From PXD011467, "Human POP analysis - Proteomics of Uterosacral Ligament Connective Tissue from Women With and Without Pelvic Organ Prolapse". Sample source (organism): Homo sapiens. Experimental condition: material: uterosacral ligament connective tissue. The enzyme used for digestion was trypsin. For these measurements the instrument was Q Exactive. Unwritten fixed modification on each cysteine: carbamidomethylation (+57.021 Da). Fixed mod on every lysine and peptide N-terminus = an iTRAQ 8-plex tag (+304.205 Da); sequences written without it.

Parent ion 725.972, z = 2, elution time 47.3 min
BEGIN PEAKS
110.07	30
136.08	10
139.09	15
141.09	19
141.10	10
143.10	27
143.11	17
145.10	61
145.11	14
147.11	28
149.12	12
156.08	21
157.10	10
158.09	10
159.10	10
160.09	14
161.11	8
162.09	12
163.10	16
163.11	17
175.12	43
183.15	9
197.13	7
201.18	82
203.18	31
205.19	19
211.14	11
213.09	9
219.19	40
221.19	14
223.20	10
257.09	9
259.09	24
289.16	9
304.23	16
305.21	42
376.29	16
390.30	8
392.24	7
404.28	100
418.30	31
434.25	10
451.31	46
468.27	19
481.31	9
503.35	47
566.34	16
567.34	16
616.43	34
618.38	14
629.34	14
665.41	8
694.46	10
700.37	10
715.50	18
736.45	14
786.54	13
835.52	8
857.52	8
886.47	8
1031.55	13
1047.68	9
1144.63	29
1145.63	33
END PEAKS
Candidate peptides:
1. VVLVAVDK 0.99
Mods: only the fixed ones
Calculated mass: 1449.9380 Da
Cleavages seen: 7 of 7
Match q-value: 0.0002
From protein: Complement C3 (C3, P01024)
Protein positions: 593-600
Taxon: Homo sapiens
Stretches of unproven order: none
Annotated peaks:
BEGIN PEAKS
110.07	30 = unassigned
136.08	10 = unassigned
139.09	15 = unassigned
141.09	19 = unassigned
141.10	10 = unassigned
143.10	27 = unassigned
143.11	17 = unassigned
145.10	61 = unassigned
145.11	14 = unassigned
147.11	28 = unassigned
149.12	12 = unassigned
156.08	21 = unassigned
157.10	10 = unassigned
158.09	10 = unassigned
159.10	10 = unassigned
160.09	14 = unassigned
161.11	8 = unassigned
162.09	12 = unassigned
163.10	16 = unassigned
163.11	17 = unassigned
175.12	43 = unassigned
183.15	9 = unassigned
197.13	7 = unassigned
201.18	82 = unassigned
203.18	31 = unassigned
205.19	19 = unassigned
211.14	11 = unassigned
213.09	9 = unassigned
219.19	40 = unassigned
221.19	14 = unassigned
223.20	10 = unassigned
257.09	9 = unassigned
259.09	24 = unassigned
289.16	9 = unassigned
304.23	16 = unassigned
305.21	42 = whole tag
376.29	16 = a1
390.30	8 = unassigned
392.24	7 = unassigned
404.28	100 = b1
418.30	31 = unassigned
434.25	10 = unassigned
451.31	46 = y1
468.27	19 = unassigned
481.31	9 = unassigned
503.35	47 = b2
566.34	16 = y2
567.34	16 = unassigned
616.43	34 = b3
618.38	14 = unassigned
629.34	14 = unassigned
665.41	8 = y3
694.46	10 = unassigned
700.37	10 = unassigned
715.50	18 = b4
736.45	14 = y4
786.54	13 = b5
835.52	8 = y5
857.52	8 = unassigned
886.47	8 = unassigned
1031.55	13 = unassigned
1047.68	9 = y7
1144.63	29 = unassigned
1145.63	33 = unassigned
END PEAKS